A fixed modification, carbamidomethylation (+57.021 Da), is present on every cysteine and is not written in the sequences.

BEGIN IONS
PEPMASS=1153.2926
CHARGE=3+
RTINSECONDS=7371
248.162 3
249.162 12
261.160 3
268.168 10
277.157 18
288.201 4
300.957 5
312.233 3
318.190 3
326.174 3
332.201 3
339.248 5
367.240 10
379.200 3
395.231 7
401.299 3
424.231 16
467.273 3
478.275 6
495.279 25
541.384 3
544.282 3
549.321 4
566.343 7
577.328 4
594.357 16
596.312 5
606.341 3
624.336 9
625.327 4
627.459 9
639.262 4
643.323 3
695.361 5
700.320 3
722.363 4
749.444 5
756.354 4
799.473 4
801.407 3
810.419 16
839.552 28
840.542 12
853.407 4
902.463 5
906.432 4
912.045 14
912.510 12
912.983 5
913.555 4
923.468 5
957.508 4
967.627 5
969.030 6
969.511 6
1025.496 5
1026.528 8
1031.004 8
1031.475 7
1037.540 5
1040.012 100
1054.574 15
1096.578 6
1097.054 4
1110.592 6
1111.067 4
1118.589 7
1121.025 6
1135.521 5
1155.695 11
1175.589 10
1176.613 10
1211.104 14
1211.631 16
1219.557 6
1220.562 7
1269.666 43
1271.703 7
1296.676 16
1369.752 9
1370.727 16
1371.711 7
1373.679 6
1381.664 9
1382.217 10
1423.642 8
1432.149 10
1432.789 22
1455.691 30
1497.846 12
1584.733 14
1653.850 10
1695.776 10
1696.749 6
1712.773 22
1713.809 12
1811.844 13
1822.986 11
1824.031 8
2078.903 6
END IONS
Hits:
- YLFAVTGNGLAN(+0.98)QGNNPEVQVDTSKPDILILR [75%]
Marked peaks: 277.157 is b2, 1211.631 is y22^2, 424.231 is b3, 1296.676 is y24^2, 1054.574 is y19^2, 249.162 is a2, 1497.846 is y13, 1155.695 is y10, 1382.217 is y26^2, 627.459 is y5, 1118.589 is y20^2, 969.030 is y17^2, 1373.679 is y26-NH3^2, 749.444 is y13^2, 967.627 is y8, 923.468 is b9, 906.432 is b9-NH3, 288.201 is y2

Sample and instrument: Species: Homo sapiens. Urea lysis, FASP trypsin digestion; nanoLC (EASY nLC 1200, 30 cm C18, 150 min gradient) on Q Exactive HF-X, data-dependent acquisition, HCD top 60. Conditions of this sample: strain: HK-2; material: cells; treatment: sodium oxalate. Enzyme: trypsin. Peptides were fragmented with HCD.